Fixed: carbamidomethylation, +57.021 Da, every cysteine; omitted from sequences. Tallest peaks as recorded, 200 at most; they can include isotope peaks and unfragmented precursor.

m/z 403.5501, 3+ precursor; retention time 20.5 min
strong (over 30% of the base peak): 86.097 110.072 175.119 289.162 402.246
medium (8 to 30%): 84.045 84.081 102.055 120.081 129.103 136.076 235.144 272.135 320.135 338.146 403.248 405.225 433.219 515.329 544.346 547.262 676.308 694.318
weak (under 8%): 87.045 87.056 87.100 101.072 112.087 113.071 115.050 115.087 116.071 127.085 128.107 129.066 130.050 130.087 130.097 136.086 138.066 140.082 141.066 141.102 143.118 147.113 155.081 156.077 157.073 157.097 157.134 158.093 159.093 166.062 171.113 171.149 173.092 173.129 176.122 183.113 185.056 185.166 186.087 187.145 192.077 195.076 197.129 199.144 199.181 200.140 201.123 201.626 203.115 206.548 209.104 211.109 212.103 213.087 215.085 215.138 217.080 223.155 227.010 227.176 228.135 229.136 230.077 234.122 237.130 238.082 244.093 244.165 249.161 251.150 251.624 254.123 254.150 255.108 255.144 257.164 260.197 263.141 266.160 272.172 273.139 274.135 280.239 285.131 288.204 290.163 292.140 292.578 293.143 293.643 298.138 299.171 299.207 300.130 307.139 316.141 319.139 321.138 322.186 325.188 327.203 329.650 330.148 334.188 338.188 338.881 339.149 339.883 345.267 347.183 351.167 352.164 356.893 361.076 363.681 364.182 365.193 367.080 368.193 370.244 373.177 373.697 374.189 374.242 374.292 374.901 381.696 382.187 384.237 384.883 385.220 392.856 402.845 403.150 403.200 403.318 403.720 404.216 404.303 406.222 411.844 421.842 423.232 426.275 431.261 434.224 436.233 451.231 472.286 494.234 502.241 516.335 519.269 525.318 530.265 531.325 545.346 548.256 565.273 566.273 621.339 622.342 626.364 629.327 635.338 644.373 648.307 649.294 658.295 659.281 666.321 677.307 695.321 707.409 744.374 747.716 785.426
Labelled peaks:
immonium E-18	84.045
immonium L/I	86.097
immonium N	87.056
immonium L/I 13C	87.100
a1	102.055
immonium H	110.072
immonium R-17	112.087
y1-17	158.093
a2	173.092
y1	175.119
y1 13C	176.122
int LI-28	199.181
int IN-28	200.140
int AH	209.104
int HI-28	223.155
int LI	227.176
int IN	228.135
int IN 13C	229.136
int NE	244.093
int HI	251.150
y2-17	272.135
y2-17 13C	273.139
b5-18(2+)	274.135
y2	289.162
y2 13C	290.163
b3-18	320.135
b3-18 13C	321.138
int AHI	322.186
b3	338.146
b3 13C	339.149
int HIN	365.193
y3-18	384.237
y3-17	385.220
a4	423.232
b4-18	433.219
b4-18 13C	434.224
int AHIN	436.233
b4	451.231
int HINE	494.234
y4	515.329
y4 13C	516.335
b5-18	547.262
b5	565.273
b5 13C	566.273
y5-18	626.364
y5	644.373
a6	666.321
b6-18	676.308
b6-18 13C	677.307
b6	694.318
b6 13C	695.321
Top hit: EAHINELINR
Estimated confidence: 99%
PTMs: none
Elemental formula: C51H85N17O17
Theoretical neutral mass: 1207.6309 Da
Mass error: -2.0 ppm
Bonds covered: 6 of 9
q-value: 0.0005
From protein: 60S ribosomal protein L7, putative (PF3D7_0307200, O97250)
Residues: 246-255
Taxon: Plasmodium falciparum
Neutral mass: 1207.628 Da

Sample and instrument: Sample origin: Plasmodium falciparum 3D7. Sample conditions: material: asexual blood-stage parasites (saponin-isolated); genotype: PfCullin-2-cDDHA knock-in (HA-tagged); treatment: bait PfCullin-2-HA; extract: anti-HA immunoprecipitate. Digestion was done with trypsin. Fragmentation: HCD; instrument: Q Exactive HF.